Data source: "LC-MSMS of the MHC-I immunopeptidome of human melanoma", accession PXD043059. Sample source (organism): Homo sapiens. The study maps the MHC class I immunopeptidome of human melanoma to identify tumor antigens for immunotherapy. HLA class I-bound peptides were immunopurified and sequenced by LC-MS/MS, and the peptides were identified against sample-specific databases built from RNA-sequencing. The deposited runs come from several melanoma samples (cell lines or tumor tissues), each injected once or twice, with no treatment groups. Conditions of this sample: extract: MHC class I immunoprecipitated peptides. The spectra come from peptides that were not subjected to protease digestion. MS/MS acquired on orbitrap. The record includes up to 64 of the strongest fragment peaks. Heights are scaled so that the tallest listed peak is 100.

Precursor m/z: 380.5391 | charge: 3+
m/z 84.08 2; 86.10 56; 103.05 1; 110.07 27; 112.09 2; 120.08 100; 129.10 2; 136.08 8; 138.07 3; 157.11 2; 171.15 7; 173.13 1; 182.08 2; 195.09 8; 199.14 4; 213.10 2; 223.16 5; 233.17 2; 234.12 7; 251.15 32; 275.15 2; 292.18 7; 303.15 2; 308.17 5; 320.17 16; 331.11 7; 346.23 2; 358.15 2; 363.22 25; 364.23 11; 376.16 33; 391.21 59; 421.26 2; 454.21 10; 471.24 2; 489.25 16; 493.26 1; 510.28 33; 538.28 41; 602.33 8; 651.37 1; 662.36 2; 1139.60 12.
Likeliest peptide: RYAFLLHGY (confidence 99%)
Modified residues: none | Precursor error: +2.7 ppm | Share of listed intensity explained: 90% | Backbone bonds with an ion: 6 of 8 | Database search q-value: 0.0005 | From protein: Laminin subunit alpha-5 (LAMA5, O15230) | Residues the ladder does not order: R1-Y2, H7-G8
Peak annotations: 86.10 immonium L/I, 110.07 immonium H, 112.09 immonium R-17, 120.08 immonium F, 136.08 immonium Y, 182.08 y1, 195.09 int. HG, 223.16 int. LH-28, 251.15 int. LH, 292.18 a2, 303.15 b2-17, 308.17 int. LHG, 320.17 b2, 358.15 y3-18, 363.22 a3, 364.23 int. LLH, 376.16 y3, 391.21 b3, 421.26 int. LLHG, 471.24 y4-18, 489.25 y4, 510.28 a4, 538.28 b4, 602.33 y5, 651.37 b5, 1139.60 p